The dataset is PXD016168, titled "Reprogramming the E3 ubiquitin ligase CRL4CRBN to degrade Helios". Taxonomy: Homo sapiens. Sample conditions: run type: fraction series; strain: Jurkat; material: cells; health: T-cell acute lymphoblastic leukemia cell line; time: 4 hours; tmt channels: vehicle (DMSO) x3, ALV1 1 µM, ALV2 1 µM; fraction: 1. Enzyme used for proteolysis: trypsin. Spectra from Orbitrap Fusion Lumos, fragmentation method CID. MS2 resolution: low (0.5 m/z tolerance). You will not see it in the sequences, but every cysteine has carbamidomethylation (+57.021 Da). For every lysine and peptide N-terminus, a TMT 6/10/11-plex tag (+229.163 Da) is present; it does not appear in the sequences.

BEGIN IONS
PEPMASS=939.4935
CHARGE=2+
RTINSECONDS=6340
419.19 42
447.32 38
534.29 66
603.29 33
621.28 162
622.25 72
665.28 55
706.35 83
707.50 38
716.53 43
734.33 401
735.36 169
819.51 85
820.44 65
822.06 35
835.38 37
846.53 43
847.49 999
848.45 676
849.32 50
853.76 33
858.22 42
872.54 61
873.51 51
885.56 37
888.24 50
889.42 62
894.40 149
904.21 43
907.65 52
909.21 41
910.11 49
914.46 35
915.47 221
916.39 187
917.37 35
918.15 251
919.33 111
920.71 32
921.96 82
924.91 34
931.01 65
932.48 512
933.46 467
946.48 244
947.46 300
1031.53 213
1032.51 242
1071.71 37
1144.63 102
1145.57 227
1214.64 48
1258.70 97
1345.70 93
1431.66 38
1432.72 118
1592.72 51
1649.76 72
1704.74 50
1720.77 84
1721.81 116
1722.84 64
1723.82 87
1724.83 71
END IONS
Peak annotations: a2 419.19; b2 447.32; b3 534.29; b4-H2O 603.29; b4 621.28; b4 iso1 622.25; y5 665.28; a5 706.35; b5 734.33; b5 iso1 735.36; a6 819.51; y7 835.38; b6 847.49; b6 iso1 848.45; y8-H2O 914.46; y8-NH3 915.47; y8 932.48; b7 946.48; y9 1031.53; y10 1144.63; y13 1431.66
Possible identities:
1. GCSSLLVPGLTCTQR (prob. 99%)
Modifications: only the fixed ones
Calculated mass: 1876.9702 Da
Mass error: +1.2 ppm
Explained intensity: 52%
From protein: Ribonuclease P protein subunit p21 (RPP21, Q9H633)
Location: 64-78
Species: Homo sapiens
Neutral mass: 1876.972 Da